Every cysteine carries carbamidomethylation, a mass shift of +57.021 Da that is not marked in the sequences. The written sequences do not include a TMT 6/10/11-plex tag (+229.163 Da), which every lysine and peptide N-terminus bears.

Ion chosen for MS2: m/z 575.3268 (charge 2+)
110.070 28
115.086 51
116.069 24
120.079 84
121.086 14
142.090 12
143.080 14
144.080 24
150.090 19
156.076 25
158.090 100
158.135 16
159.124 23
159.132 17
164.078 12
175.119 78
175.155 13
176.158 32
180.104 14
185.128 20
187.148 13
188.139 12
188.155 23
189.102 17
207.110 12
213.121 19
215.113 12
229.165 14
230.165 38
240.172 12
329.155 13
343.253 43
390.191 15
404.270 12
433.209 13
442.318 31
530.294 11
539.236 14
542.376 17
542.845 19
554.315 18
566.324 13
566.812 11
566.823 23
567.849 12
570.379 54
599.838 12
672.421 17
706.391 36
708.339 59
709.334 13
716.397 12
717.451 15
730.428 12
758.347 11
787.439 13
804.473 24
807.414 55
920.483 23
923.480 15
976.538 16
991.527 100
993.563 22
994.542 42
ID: LVQFSNGR 90%
Modifications: only the fixed ones
Elemental formula: C48[13C]4H85N14[15N]O14
Calculated monoisotopic mass: 1148.6505 Da
Cleavages seen: 6 of 7
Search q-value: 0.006
Measured neutral mass: 1148.639 Da
Stretches of unproven order: N6-G7
Peaks accounted for: imm. F (120.08), y1-NH3 (158.09), y1 (175.12), y2-NH3 (215.11), y3-NH3 (329.16), b1 (343.25), y4 (433.21), b2 (442.32), a3 (542.38), precursor-H2O²⁺ (566.32), precursor-NH3²⁺ (566.82), b3 (570.38), y6 (708.34), b4 (717.45), b5 (804.47), y7 (807.41)

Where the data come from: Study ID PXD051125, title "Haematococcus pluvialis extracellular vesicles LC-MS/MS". EVs isolated from culture medium; proteins extracted with an exosome protein kit, reduced with DTT, alkylated with iodoacetamide, trypsin digested, C18 desalted, TMT labelled, HPLC fractionated, LC-MS/MS, MaxQuant. Recorded for this sample: organism: Haematococcus pluvialis; material: extracellular vesicles from culture medium; treatment: high light (350 µmol/m2/s) and sodium acetate (45 mM) stress; extract: exosome protein extraction kit, tryptic peptides; method: TMT labelling, HPLC fractionation, LC-MS/MS. Digestion was done with trypsin.